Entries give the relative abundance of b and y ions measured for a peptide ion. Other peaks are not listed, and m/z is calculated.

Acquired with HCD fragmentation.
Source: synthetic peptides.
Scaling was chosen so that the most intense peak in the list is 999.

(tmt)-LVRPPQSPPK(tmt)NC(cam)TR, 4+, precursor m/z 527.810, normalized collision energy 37
(175.119 666) "y1",
(299.716 333) "b3(2+)",
(343.254 333) "b1",
(442.323 333) "b2",
(502.779 166) "y6(2+)",
(504.271 333) "y11(3+)",
(504.314 166) "b7(2+)",
(520.333 666) "b10(3+)",
(551.305 999) "y7(2+)",
(558.347 500) "b11(3+)",
(589.328 333) "y13(3+)",
(594.821 833) "y8(2+)",
(611.690 333) "b12(3+)",
(645.373 666) "b13(3+)",
(658.851 333) "y9(2+)",
(707.377 500) "y10(2+)",
(755.904 666) "y11(2+)"

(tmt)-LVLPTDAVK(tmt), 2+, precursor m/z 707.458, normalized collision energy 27
(343.254 490) "b1",
(376.276 280) "y1",
(430.258 50) "y6(2+)",
(442.323 659) "b2",
(475.344 60) "y2",
(486.800 30) "y7(2+)",
(546.381 589) "y3",
(555.407 999) "b3",
(661.408 30) "y4",
(762.456 20) "y5",
(859.509 360) "y6",
(868.534 160) "b6",
(939.571 20) "b7",
(972.593 120) "y7",
(1071.661 70) "y8"

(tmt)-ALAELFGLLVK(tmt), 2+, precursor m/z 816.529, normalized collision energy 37
(301.207 480) "b1",
(376.276 999) "y1",
(414.291 350) "b2",
(475.344 360) "y2",
(485.328 230) "b3",
(588.428 240) "y3",
(614.371 659) "b4",
(727.455 430) "b5",
(758.534 460) "y5",
(874.524 400) "b6",
(905.602 330) "y6",
(931.545 460) "b7",
(1018.686 180) "y7",
(1044.629 350) "b8",
(1157.713 300) "b9",
(1218.766 170) "y9",
(1256.782 200) "b10",
(1331.850 120) "y10"

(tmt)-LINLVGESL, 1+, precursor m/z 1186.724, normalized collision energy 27
(343.254 170) "b1",
(456.338 300) "b2",
(504.266 20) "y5",
(570.381 300) "b3",
(683.465 579) "b4",
(731.393 20) "y7",
(782.534 999) "b5",
(839.555 190) "b6",
(844.477 30) "y8",
(968.598 589) "b7",
(1055.630 250) "b8"

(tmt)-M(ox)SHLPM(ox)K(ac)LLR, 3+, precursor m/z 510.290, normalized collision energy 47
(175.119 999) "y1",
(288.203 280) "y2",
(301.152 340) "b3(2+)",
(357.694 30) "b4(2+)",
(377.206 470) "b1",
(401.287 280) "y3",
(408.244 120) "y6(2+)",
(464.238 420) "b2",
(571.393 519) "y4",
(601.297 380) "b3",
(714.381 50) "b4",
(718.428 80) "y5",
(815.481 80) "y6"

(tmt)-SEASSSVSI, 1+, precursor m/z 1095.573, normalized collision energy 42
(132.102 20) "y1",
(219.134 30) "y2",
(317.202 450) "b1",
(446.245 999) "b2",
(517.282 450) "b3",
(604.314 430) "b4",
(691.346 320) "b5",
(778.378 180) "b6",
(877.446 10) "b7",
(964.478 10) "b8"

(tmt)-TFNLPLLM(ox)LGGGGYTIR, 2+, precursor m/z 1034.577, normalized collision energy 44
(175.119 320) "y1",
(288.203 110) "y2",
(331.218 440) "b1",
(389.251 40) "y3",
(478.286 360) "b2",
(552.314 30) "y4",
(592.329 999) "b3",
(609.336 40) "y5",
(666.357 40) "y6",
(705.413 420) "b4",
(723.378 50) "y7",
(780.400 120) "y8",
(802.466 60) "b5",
(893.484 120) "y9",
(915.550 170) "b6",
(1028.634 60) "b7"

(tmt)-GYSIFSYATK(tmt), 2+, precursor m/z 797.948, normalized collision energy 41
(287.192 440) "b1",
(376.276 509) "y1",
(450.255 420) "b2",
(477.323 460) "y2",
(537.287 999) "b3",
(548.361 420) "y3",
(650.371 609) "b4",
(711.424 260) "y4",
(797.440 529) "b5",
(798.456 779) "y5",
(884.472 420) "b6",
(945.524 350) "y6",
(1047.535 200) "b7",
(1058.608 80) "y7",
(1118.572 190) "b8",
(1145.640 120) "y8",
(1219.620 70) "b9",
(1308.704 20) "y9"

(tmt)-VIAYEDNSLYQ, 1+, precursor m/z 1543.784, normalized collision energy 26
(329.239 180) "b1",
(442.323 180) "b2",
(513.360 230) "b3",
(676.423 230) "b4",
(805.466 330) "b5",
(920.493 749) "b6",
(1034.536 300) "b7",
(1121.568 589) "b8",
(1234.652 969) "b9",
(1397.715 999) "b10"

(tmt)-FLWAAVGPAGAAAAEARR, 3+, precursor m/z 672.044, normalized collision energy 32
(175.119 400) "y1",
(201.632 380) "y3(2+)",
(266.154 20) "y4(2+)",
(301.672 30) "y5(2+)",
(331.220 20) "y2",
(337.191 70) "y6(2+)",
(372.709 90) "y7(2+)",
(377.239 330) "b1",
(402.257 110) "y3",
(408.228 60) "y8(2+)",
(436.738 100) "y9(2+)",
(472.257 20) "y10(2+)",
(490.323 350) "b2",
(520.783 529) "y11(2+)",
(531.300 50) "y4",
(549.294 729) "y12(2+)",
(598.828 230) "y13(2+)",
(602.337 130) "y5",
(634.347 230) "y14(2+)",
(669.865 360) "y15(2+)",
(673.374 170) "y6",
(676.402 250) "b3",
(744.411 170) "y7",
(747.439 509) "b4",
(762.905 500) "y16(2+)",
(815.448 80) "y8",
(818.476 999) "b5",
(819.447 739) "y17(2+)",
(872.470 220) "y9",
(917.545 609) "b6",
(920.507 380) "b17(2+)",
(943.507 100) "y10",
(974.566 629) "b7",
(1040.560 170) "y11",
(1097.581 210) "y12",
(1142.656 30) "b9",
(1196.649 30) "y13",
(1199.677 30) "b10",
(1267.687 10) "y14",
(1270.715 20) "b11",
(1338.724 10) "y15",
(1341.752 10) "b12",
(1612.869 50) "b15"

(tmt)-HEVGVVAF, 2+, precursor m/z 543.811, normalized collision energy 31
(166.086 280) "y1",
(237.123 200) "y2",
(326.684 400) "b4(2+)",
(336.192 10) "y3",
(367.229 50) "b1",
(376.219 420) "b5(2+)",
(425.753 100) "b6(2+)",
(461.271 20) "b7(2+)",
(496.272 120) "b2",
(595.340 140) "b3",
(652.362 699) "b4",
(751.430 999) "b5",
(850.498 280) "b6",
(921.536 70) "b7"

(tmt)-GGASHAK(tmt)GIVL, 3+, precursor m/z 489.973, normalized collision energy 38
(132.102 22) "y1",
(231.170 87) "y2",
(320.174 999) "b5(2+)",
(344.213 22) "b2",
(355.693 326) "b6(2+)",
(415.250 217) "b3",
(502.282 934) "b4",
(534.322 109) "b7(2+)",
(562.832 261) "b8(2+)",
(619.375 65) "b9(2+)",
(639.341 65) "b5",
(710.378 22) "b6",
(758.534 65) "y5",
(829.571 87) "y6"

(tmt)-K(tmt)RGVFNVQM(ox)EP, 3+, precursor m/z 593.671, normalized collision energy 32
(116.071 559) "y1",
(245.113 20) "y2",
(372.268 20) "b2(2+)",
(392.149 40) "y3",
(450.313 10) "b4(2+)",
(523.847 40) "b5(2+)",
(580.869 310) "b6(2+)",
(630.403 460) "b7(2+)",
(694.432 999) "b8(2+)",
(767.950 320) "b9(2+)",
(832.471 380) "b10(2+)"

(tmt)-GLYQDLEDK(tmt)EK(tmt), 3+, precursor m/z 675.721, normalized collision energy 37
(287.192 290) "b1",
(376.276 370) "y1",
(400.276 400) "b2",
(431.792 999) "y3(2+)",
(489.305 220) "y4(2+)",
(505.318 200) "y2",
(553.827 80) "y5(2+)",
(563.339 280) "b3",
(610.369 799) "y6(2+)",
(667.882 100) "y7(2+)",
(691.398 180) "b4",
(731.911 100) "y8(2+)",
(760.922 70) "b9(2+)",
(806.425 889) "b5",
(813.443 210) "y9(2+)",
(825.443 150) "b10(2+)",
(862.576 110) "y3",
(869.985 90) "y10(2+)",
(919.509 140) "b6",
(977.603 80) "y4",
(1048.551 150) "b7",
(1106.646 80) "y5",
(1163.578 410) "b8",
(1219.730 50) "y6",
(1334.757 70) "y7",
(1462.815 20) "y8"